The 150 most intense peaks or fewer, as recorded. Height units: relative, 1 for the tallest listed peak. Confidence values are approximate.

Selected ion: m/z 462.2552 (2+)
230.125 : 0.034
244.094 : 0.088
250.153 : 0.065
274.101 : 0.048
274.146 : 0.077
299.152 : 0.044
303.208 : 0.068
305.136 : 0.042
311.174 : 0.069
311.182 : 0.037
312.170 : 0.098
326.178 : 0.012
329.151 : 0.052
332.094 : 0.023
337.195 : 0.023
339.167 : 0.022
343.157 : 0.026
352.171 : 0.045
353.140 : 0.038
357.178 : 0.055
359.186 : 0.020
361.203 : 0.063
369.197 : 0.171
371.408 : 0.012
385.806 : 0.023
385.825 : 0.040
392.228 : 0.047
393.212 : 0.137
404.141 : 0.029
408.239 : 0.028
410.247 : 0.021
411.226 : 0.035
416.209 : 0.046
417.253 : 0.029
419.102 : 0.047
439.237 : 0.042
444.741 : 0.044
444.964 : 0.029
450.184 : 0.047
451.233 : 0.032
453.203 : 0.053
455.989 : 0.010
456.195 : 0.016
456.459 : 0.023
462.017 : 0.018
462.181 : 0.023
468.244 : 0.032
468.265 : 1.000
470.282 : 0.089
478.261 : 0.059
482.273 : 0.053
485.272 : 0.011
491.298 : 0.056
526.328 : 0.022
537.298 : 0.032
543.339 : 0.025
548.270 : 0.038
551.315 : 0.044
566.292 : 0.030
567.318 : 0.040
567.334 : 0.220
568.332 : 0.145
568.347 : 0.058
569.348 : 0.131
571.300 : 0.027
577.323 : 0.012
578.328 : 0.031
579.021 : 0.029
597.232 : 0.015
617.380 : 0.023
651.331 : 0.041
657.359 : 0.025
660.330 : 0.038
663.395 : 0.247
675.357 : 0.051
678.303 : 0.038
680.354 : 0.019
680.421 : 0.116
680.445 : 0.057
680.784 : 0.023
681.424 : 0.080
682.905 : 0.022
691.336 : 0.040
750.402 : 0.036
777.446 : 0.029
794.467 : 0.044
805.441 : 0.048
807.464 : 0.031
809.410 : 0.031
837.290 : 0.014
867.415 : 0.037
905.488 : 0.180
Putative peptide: ENLVVHGR [almost certain, 99%]
Modifications: none
Calculated monoisotopic mass: 922.4985 Da
Error: -2.8 ppm
Intensity explained: 43%
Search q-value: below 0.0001
Source protein: Trypsin-like peptidase (CCNA_00135, A0A0H3C3U5)
Location: 163-170
Organism: Caulobacter vibrioides
Residues whose order the peaks leave open: H6-R8
Matched peaks: 244.09 b2, 339.17 b3-H2O, 352.17 y3-NH3, 357.18 b3, 369.20 y3, 451.23 y4-NH3, 468.27 y4, 537.30 b5-H2O, 567.33 y5, 568.33 y5 isotope, 663.40 y6-NH3, 675.36 b6-NH3, 680.42 y6, 681.42 y6 isotope, 777.45 y7-NH3, 794.47 y7

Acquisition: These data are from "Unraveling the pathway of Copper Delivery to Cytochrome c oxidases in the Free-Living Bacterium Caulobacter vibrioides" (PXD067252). organism=Caulobacter vibrioides NA1000. Enzyme: trypsin. Instrument for these spectra: timsTOF Pro.